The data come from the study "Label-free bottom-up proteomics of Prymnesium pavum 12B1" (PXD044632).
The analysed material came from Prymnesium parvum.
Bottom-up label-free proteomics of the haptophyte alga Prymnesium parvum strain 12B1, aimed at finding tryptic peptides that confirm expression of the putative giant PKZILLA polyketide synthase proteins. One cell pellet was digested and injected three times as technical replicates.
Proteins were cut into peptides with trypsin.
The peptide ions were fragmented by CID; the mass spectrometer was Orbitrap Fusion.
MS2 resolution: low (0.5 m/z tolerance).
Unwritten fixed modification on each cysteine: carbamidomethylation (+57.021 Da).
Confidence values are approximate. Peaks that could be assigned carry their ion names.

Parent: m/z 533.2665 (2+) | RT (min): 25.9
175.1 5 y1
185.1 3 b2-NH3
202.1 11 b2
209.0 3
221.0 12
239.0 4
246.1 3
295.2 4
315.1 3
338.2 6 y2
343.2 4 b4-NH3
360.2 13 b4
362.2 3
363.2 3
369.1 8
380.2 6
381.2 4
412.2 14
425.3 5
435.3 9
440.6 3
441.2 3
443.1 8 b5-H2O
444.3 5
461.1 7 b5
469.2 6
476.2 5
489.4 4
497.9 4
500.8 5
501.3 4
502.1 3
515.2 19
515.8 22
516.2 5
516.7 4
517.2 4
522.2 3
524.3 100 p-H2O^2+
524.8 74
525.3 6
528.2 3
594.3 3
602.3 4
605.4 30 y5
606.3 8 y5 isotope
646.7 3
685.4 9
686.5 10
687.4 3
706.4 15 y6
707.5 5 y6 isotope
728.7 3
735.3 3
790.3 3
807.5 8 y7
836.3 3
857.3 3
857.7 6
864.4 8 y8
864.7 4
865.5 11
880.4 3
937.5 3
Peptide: NSGTTPAVYR
ID confidence: almost certain
Chemical formula: C45H72N14O16
Precursor error: -6.2 ppm
Cleavages seen: 6 of 9
Protein's organism: Prymnesium parvum
Order not fixed by the main ion series: N1-S2, P6-V8